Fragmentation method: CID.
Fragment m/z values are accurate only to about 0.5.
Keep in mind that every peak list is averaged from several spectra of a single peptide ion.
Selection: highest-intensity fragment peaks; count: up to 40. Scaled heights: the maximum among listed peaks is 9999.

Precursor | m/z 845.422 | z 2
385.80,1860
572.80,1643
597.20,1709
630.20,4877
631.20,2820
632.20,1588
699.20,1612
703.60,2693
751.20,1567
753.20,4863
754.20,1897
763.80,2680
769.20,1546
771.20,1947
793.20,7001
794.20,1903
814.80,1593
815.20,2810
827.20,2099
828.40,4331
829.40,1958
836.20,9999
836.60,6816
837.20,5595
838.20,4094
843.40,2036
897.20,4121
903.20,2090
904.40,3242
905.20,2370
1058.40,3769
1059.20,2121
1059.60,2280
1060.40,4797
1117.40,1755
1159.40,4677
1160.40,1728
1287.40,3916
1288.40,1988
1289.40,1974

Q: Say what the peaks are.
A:
630.20: y6
793.20: y7
1058.40: y9
1159.40: y10
753.20: y13(2+)
769.20: b7
897.20: b8
1060.40: b9
1117.40: b10
1287.40: b12
751.20: b7-18
836.20: p-18(2+)
794.20: y7 isotope
1160.40: y10 isotope
1288.40: b12 isotope

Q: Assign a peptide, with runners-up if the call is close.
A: ALTNMTHQYGGIQQK
How sure: 99%

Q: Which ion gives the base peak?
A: m/z 836.20 is identified as p-18(2+), representing the whole peptide after loss of water.

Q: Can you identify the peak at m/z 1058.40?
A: The ion at m/z 1058.40 is y9, corresponding to the last 9 residues (HQYGGIQQK), charge 1+.

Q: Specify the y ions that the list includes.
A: y6, y7, y9, y10 and y13.

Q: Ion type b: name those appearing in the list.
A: b7, b8, b9, b10 and b12.